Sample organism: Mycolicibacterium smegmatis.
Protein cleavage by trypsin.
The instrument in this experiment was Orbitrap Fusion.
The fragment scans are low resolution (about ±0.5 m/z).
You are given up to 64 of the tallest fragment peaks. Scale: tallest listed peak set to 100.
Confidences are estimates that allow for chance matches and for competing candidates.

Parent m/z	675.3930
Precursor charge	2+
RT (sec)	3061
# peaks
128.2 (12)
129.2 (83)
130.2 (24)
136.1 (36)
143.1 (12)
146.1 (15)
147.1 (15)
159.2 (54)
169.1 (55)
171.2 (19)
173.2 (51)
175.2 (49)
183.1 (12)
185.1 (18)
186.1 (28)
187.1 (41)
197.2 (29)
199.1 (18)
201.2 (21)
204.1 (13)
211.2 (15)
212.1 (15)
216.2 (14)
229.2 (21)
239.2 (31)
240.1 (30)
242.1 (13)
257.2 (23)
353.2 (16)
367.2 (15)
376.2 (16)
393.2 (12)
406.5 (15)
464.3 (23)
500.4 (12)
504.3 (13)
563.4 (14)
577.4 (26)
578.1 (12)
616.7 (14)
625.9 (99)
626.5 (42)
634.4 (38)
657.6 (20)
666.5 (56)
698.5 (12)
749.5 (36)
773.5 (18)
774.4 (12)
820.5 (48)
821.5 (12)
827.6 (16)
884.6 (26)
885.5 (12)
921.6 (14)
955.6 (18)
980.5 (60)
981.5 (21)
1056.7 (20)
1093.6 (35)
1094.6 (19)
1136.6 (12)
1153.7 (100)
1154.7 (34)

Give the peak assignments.
175.2 y1, 500.4 y4, 827.6 y7, 884.6 y8, 955.6 y9, 1056.7 y10, 1153.7 y11, 577.4 y11(2+), 625.9 y12(2+), 197.2 b2, 257.2 y2-NH3, 1136.6 y11-NH3, 169.1 a2, 367.2 a4, 666.5 precursor-H2O(2+), 885.5 y8 M+1, 1154.7 y11 M+1

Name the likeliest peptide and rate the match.
VPPTAGPTEIIVR
Confidence: confident, 99%

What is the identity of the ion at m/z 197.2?
For m/z 197.2, the assignment is b2: the first 2 residues (VP), charge 1+.

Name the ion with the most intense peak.
m/z 1153.7 is y11: the last 11 residues (PTAGPTEIIVR), charge 1+.

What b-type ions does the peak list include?
b2.